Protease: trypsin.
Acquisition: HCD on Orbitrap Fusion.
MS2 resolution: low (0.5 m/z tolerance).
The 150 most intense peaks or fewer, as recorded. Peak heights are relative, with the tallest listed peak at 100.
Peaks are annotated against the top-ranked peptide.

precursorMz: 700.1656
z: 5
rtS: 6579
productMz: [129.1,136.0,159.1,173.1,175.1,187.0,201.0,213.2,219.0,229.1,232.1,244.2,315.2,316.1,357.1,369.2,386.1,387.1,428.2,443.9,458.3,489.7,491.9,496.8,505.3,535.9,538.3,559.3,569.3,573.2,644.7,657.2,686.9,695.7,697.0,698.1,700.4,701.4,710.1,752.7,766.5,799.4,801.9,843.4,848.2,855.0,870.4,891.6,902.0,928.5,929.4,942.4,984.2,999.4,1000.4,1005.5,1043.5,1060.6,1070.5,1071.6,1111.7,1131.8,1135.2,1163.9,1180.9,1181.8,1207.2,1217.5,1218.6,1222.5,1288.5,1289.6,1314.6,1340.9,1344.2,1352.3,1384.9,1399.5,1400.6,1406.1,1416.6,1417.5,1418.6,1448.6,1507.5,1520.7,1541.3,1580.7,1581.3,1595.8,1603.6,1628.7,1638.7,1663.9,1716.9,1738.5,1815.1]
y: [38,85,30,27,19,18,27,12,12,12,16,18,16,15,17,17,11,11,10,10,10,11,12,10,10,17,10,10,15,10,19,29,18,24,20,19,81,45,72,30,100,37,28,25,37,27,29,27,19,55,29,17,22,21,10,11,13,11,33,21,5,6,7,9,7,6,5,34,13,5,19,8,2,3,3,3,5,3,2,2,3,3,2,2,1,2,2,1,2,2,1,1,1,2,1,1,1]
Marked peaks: y1 175.1 | y2 232.1 | y3 369.2 | y5 569.3 | y7 799.4 | y8 870.4 | y9 999.4 | y10 1070.5 | y10 2+ 535.9 | y11 1217.5 | y12 1288.5 | y13 1416.6 | y15 2+ 801.9 | y17 2+ 902.0 | b9 2+ 559.3 | b12 2+ 710.1 | b13 2+ 766.5 | b14 2+ 848.2 | b15 2+ 891.6 | b17 2+ 1005.5 | b23 2+ 1314.6 | b28 3+ 1043.5 | y13-NH3 1399.5 | b20-H2O 2+ 1131.8 | b24-H2O 2+ 1340.9 | a1 129.1 | immonium Y 136.0 | y9 isotope 1000.4 | y10 isotope 1071.6 | y11 isotope 1218.6 | y12 isotope 1289.6 | y13-NH3 isotope 1400.6
Assignment: RAVNRFM(ox)LLLSTLYSLDAQAFAEATESLHGR
How sure: 0.99
Modified residues: oxidation on M7
Formula: C154H246N44O47S
Backbone bonds with an ion: 18 of 30
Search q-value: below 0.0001
Observed mass: 3495.792 Da